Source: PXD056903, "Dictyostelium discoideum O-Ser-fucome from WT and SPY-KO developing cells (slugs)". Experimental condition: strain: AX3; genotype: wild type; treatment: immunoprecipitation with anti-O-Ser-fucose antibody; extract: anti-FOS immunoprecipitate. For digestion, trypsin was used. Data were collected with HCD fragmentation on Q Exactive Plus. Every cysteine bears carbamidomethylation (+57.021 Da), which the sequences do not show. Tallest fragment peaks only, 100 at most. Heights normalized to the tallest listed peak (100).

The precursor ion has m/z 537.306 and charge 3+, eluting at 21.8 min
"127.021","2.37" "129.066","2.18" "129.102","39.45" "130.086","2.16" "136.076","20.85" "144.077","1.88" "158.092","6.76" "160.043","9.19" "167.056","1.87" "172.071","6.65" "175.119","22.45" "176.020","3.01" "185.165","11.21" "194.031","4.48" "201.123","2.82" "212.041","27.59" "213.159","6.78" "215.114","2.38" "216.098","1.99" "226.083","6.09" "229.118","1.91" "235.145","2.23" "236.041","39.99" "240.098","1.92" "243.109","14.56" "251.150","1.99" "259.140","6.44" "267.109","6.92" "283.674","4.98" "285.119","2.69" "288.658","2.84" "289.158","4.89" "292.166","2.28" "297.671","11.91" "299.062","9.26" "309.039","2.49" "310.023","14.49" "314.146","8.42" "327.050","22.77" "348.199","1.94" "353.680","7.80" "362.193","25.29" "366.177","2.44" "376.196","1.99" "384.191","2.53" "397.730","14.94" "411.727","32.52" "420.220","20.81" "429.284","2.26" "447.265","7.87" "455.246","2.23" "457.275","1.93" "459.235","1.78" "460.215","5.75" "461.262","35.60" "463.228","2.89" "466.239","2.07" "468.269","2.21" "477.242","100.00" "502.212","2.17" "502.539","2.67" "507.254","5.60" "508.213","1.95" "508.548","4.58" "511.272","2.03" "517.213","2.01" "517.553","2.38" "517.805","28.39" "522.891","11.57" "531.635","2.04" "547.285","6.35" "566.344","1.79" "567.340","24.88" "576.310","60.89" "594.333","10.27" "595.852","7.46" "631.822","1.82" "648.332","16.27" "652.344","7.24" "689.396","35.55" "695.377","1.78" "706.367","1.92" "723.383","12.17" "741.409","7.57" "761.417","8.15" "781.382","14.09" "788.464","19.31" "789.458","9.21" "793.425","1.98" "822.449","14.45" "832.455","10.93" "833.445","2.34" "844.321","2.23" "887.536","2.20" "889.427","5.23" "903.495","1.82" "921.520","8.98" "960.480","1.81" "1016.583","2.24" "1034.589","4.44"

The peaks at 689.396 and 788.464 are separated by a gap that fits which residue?
The observed gap, 99.068, agrees with the residue mass of valine (V), 99.068.

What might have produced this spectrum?
KSQIHEVVLVGGSTR (confident, 99%)

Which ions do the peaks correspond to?
158.092 -> y1-17 | 175.119 -> y1 | 185.165 -> int. VL-28 | 201.123 -> int. EV-28 | 213.159 -> int. VL | 216.098 -> int. SQ | 229.118 -> int. EV | 251.150 -> int. IH | 259.140 -> y2-17 | 267.109 -> int. HE | 288.658 -> y6^2 | 289.158 -> b5-17^2 | 297.671 -> b5^2 | 353.680 -> b6-17^2 | 362.193 -> b6^2 | 366.177 -> int. HEV | 411.727 -> b7^2 | 420.220 -> y4 | 429.284 -> a4 | 457.275 -> b4 | 459.235 -> y5-18 | 460.215 -> y5-17 | 461.262 -> b8^2 | 466.239 -> int. SQIH | 477.242 -> y5 | 517.805 -> b9^2 | 531.635 -> parent-17^3 | 566.344 -> a5 | 567.340 -> b10^2 | 576.310 -> y6 | 594.333 -> b5 | 595.852 -> b11^2 | 689.396 -> y7 | 723.383 -> b6 | 741.409 -> y14^2 | 788.464 -> y8 | 822.449 -> b7 | 887.536 -> y9 | 921.520 -> b8 | 1016.583 -> y10

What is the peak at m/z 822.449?
That's b7 at m/z 822.449, in other words the first 7 residues (KSQIHEV), charge 1+.

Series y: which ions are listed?
y1, y4, y5, y6, y7, y8, y9, y10 and y14.